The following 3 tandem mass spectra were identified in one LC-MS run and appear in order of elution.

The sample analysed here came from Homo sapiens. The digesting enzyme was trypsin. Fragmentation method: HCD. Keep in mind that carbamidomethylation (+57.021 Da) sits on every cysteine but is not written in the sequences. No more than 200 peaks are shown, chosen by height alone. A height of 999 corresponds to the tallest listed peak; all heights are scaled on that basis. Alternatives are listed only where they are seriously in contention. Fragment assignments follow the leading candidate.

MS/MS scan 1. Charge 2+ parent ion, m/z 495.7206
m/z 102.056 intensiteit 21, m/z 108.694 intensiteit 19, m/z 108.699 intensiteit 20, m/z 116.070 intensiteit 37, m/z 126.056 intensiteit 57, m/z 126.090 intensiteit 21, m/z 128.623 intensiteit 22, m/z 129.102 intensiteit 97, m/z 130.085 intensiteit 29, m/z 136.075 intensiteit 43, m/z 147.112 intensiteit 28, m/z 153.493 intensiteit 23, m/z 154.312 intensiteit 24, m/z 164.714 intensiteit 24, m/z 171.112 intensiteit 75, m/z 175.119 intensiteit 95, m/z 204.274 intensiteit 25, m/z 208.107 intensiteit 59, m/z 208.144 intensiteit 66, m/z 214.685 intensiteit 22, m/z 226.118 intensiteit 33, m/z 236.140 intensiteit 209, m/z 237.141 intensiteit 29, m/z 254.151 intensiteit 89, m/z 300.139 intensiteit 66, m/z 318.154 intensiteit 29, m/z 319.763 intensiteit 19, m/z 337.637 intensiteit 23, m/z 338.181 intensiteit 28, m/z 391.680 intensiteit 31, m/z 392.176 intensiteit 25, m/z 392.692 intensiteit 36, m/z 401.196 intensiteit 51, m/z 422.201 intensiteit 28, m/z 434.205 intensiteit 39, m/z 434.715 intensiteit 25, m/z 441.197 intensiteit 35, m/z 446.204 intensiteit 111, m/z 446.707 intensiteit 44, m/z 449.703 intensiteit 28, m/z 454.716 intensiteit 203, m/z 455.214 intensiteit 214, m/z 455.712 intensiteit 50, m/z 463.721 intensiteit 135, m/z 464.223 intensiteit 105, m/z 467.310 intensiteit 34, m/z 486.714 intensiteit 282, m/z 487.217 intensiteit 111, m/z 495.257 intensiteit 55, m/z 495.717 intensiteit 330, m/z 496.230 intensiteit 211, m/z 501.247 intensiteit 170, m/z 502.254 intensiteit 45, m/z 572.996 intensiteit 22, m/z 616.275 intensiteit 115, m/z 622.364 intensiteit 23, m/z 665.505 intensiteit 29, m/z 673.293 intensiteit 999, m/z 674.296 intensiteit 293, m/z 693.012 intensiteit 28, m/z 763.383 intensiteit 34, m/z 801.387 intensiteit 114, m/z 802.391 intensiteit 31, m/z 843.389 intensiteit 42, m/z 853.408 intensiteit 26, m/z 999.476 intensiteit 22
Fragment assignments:
175.119 y1 +R
338.181 y2 +Y
501.247 y3 +Y
616.275 y4 +D
673.293 y5 +G
801.387 y6 +K
401.196 y6++
318.154 b2 +(+42.01)-M(+15.99)K
392.692 y6-NH3++
254.151 b2-CH4SO
300.139 b2-H2O
463.721 precursor-CH4SO++
486.714 precursor-H2O++
495.717 precursor++
136.075 immonium Y
464.223 precursor-CH4SO++ iso1
487.217 precursor-H2O++ iso1
502.254 y3 iso1
674.296 y5 iso1
802.391 y6 iso1
Rank 1: (+42.01)-M(+15.99)KGDYYR
Posterior probability: 99%
Other candidates: none in contention
Elemental formula: C43H63N11O14S

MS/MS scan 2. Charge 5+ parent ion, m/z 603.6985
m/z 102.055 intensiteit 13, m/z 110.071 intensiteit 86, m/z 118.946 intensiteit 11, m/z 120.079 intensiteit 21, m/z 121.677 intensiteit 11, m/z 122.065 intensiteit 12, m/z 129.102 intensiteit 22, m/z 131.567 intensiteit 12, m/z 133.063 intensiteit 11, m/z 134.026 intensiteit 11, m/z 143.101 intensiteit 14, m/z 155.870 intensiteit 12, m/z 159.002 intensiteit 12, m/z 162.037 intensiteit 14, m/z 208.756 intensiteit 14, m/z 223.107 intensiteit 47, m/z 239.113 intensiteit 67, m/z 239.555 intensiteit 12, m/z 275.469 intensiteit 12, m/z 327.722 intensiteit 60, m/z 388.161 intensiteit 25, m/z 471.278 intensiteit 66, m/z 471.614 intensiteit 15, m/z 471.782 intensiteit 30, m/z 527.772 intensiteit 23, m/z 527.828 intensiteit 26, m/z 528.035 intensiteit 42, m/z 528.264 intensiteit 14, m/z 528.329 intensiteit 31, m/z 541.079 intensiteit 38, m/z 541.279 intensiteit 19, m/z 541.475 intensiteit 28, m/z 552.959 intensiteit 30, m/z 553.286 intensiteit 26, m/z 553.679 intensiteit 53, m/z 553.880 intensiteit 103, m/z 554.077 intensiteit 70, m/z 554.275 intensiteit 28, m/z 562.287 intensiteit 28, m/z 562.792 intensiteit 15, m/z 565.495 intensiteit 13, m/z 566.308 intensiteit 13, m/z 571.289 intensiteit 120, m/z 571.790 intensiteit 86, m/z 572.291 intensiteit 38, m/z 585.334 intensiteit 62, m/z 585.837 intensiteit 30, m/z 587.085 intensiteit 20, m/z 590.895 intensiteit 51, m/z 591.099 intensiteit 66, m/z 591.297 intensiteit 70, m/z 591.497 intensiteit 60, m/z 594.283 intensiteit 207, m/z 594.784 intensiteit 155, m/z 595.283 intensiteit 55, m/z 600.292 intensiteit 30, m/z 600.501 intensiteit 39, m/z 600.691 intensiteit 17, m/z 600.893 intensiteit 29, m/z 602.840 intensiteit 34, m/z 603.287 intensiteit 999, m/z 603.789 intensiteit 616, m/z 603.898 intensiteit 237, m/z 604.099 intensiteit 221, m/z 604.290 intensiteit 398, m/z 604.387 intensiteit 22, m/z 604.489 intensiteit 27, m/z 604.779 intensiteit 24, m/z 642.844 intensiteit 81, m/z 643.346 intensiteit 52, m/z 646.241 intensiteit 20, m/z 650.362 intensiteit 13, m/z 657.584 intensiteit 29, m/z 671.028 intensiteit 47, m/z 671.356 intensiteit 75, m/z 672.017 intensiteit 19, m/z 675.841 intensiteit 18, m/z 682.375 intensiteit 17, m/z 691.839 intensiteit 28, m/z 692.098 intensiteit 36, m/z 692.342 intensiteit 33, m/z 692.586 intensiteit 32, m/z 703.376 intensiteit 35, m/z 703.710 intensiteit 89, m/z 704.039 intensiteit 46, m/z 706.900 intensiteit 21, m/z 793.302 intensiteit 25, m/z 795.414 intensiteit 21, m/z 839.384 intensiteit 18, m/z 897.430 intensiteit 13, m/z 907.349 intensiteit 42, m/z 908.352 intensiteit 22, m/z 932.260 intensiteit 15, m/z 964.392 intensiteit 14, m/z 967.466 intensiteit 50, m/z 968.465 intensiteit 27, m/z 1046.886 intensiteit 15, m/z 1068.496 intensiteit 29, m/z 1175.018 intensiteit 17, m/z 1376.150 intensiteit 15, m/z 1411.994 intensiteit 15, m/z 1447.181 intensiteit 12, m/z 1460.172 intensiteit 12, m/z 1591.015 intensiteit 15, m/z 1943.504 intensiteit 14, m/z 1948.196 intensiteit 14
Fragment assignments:
327.722 y5++
471.278 y8++ +TGE
527.828 y9++ +I
585.334 y10++ +D
642.844 y11++ +D
706.900 y12++ +K
552.959 y14+++ +PM(+15.99)
671.028 y17+++ +PKE
703.376 y18+++ +P
553.679 y23^5
388.161 b3 +SYH
646.241 b5 +EE
793.302 b6 +F
907.349 b7 +N
223.107 a2
590.895 precursor-CH4SO^5
600.292 precursor-NH3^5
102.055 immonium E
110.071 immonium H
120.079 immonium F
471.782 y8++ iso1
528.329 y9++ iso1
553.880 y23^5 iso1
554.077 y23^5 iso2
554.275 y23^5 iso3
585.837 y10++ iso1
591.099 precursor-CH4SO^5 iso1
591.297 precursor-CH4SO^5 iso2
591.497 precursor-CH4SO^5 iso3
643.346 y11++ iso1
908.352 b7 iso1
Rank 1: SYHEEFNPPKEPM(+15.99)KDDITGEPLIRR
Posterior probability: 99%
Other candidates: none in contention
Elemental formula: C132H204N36O43S
Source protein: Adenylate kinase 2, mitochondrial (AK2, P54819)

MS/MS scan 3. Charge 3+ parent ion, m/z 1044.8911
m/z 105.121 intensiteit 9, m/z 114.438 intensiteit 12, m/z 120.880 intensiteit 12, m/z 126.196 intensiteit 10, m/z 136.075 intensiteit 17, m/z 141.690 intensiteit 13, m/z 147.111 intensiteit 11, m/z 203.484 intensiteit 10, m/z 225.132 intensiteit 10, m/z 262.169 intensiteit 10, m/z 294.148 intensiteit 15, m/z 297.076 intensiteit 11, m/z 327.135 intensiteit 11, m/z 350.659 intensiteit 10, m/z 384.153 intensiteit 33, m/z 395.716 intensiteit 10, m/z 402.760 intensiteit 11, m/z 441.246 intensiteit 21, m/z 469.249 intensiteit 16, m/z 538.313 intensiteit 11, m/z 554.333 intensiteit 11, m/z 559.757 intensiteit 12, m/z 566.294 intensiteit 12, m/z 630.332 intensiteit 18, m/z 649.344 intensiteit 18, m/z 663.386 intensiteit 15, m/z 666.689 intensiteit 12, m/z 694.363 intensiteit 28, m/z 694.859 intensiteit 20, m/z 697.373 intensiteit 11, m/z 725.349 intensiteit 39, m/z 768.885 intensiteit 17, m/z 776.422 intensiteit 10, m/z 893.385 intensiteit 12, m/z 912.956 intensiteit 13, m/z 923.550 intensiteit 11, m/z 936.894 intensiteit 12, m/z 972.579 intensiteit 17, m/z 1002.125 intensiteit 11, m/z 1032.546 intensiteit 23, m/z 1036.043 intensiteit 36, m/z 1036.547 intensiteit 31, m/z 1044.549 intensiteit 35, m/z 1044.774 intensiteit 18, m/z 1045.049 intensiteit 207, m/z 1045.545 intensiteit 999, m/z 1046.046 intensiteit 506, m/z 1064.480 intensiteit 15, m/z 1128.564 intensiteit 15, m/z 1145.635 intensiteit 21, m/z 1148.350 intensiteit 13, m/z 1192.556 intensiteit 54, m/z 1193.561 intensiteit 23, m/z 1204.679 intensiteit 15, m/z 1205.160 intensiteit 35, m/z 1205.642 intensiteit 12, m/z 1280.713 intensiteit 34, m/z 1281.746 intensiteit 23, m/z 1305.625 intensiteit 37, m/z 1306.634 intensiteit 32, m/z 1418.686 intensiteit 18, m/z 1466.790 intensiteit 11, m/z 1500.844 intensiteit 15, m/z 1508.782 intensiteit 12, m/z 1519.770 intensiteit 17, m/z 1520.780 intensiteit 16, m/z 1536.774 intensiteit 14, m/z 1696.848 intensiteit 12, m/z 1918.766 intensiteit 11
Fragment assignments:
147.111 y1 +K
294.148 y2 +M(+15.99)
649.344 y6
1192.556 y11
1305.625 y12 +I
1519.770 y14 +TL
1204.679 y23++
327.135 b2 +YY
384.153 b3 +G
725.349 b6 +ILD
1032.546 b9 +PPL
1145.635 b10 +I
136.075 immonium Y
1193.561 y11 iso1
1306.634 y12 iso1
1520.780 y14 iso1
Rank 1: YYGILDPPLIANGLITLIEDDALNGAIM(+15.99)K
Posterior probability: 90%
Other candidates: none in contention
Elemental formula: C143H230N32O44S
Source protein: 15-hydroxyprostaglandin dehydrogenase [NAD(+)] (HPGD, P15428)